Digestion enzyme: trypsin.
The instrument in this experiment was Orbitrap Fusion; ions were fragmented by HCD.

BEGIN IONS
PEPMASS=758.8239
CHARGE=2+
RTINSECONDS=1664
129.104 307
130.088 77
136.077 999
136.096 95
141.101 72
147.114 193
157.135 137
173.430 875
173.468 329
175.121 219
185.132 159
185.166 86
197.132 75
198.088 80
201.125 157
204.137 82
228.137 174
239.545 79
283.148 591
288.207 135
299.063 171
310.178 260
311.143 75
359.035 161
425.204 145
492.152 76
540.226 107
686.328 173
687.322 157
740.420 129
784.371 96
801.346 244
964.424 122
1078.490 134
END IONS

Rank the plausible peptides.
1. FYQNYNFDN(+0.98)YK: 0.95

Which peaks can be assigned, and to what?
y1	147.11
y2	310.18
y3	425.20
y4	540.23
y6	801.35
y7	964.42
b2	311.14
y1-H2O	129.10
y1-NH3	130.09
a2	283.15
immonium Y	136.08

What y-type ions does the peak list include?
y1, y2, y3, y4, y6 and y7.

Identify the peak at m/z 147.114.
The signal at m/z 147.114 corresponds to y1, namely the last residue (K), charge 1+.

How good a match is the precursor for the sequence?
The deviation from the calculated m/z of 758.8226 is +1.7 ppm.

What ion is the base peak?
m/z 136.077 = immonium Y; the immonium ion of tyrosine.